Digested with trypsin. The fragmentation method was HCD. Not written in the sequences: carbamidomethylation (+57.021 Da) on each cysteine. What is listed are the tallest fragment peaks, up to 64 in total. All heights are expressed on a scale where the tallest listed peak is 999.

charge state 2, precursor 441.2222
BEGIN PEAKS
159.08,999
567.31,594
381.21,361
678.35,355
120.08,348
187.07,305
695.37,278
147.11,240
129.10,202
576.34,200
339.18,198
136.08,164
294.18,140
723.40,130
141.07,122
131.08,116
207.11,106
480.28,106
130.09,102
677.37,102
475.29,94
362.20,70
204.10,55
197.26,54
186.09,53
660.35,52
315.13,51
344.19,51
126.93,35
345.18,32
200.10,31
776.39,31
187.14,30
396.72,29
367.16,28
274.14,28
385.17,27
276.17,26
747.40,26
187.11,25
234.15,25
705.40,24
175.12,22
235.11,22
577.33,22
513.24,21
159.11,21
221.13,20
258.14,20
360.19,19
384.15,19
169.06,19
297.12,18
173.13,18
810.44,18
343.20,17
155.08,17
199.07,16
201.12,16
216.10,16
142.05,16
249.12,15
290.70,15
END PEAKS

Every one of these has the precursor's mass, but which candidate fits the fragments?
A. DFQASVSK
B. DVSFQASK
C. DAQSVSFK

(C)

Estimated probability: 99%
Labelled peaks:
- imm(F), 120.08
- y1-H2O, 129.10
- y1-NH3, 130.09
- y1, 147.11
- a2, 159.08
- int(SV-CO), 159.11
- b2-H2O, 169.06
- b2, 187.07
- int(SV), 187.11
- int(AQ), 200.10
- int(SF-CO), 207.11
- int(QS), 216.10
- int(SF), 235.11
- int(SVS), 274.14
- y2-H2O, 276.17
- y2, 294.18
- b3-H2O, 297.12
- b3, 315.13
- y6-H2O++, 339.18
- y3, 381.21
- b4-H2O, 384.15
- y4, 480.28
- y5, 567.31
- y6-H2O, 677.37
- y6-NH3, 678.35
- y6, 695.37